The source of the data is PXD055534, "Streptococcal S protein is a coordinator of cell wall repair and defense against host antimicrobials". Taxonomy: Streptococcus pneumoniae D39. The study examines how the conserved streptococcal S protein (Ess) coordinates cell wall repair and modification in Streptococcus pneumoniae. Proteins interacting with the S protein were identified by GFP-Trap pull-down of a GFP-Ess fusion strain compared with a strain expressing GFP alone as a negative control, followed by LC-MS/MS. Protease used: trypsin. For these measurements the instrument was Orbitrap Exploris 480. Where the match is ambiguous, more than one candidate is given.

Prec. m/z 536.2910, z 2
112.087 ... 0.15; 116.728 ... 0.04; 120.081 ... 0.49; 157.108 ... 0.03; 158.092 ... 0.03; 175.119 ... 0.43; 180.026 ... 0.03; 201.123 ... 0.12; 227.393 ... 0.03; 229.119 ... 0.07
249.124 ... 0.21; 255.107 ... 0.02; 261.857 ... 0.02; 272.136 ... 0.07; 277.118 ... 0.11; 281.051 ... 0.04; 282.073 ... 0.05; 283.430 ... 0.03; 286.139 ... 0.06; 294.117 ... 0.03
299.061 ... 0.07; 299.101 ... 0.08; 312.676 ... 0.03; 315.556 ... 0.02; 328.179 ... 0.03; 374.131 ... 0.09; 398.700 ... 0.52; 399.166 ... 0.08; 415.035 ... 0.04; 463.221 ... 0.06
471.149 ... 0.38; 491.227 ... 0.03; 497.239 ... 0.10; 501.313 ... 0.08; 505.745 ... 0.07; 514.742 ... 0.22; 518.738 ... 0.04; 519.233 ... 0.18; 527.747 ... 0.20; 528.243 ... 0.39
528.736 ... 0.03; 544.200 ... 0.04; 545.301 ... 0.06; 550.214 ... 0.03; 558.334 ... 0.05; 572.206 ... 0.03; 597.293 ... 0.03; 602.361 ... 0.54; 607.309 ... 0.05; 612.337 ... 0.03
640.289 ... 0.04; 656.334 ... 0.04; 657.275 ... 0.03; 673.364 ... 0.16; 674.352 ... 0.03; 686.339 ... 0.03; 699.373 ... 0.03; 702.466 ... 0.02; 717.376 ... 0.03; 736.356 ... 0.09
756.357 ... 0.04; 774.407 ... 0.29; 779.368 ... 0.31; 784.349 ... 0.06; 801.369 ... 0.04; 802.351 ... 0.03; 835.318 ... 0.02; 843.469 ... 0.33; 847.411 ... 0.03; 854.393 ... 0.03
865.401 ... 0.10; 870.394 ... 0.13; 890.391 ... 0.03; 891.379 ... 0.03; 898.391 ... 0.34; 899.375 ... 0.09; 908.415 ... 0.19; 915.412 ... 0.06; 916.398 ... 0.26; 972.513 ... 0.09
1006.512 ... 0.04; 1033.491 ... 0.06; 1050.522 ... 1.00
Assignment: VEGLQEQLR
Conf.: fairly confident
Calculated mass: 1070.5720 Da
Matched intensity: 16%
Backbone bonds with an ion: 6 of 8
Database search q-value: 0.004
From protein: Alanine--tRNA ligase (alaS, Q04JW5)
Position in protein: 736-744
Neutral mass: 1070.567 Da
Order taken from the database: E6-L8
Peak annotations: y1+ 175.119; y7+ 843.469; y5+ 673.364; R-NH3 immonium 112.087; a2+ 201.123; y8+ 972.513; b2+ 229.119; y4+ 545.301; b3+ 286.139; y1-NH3+ 158.092; y5-H2O++ 328.179; y1-H2O+ 157.108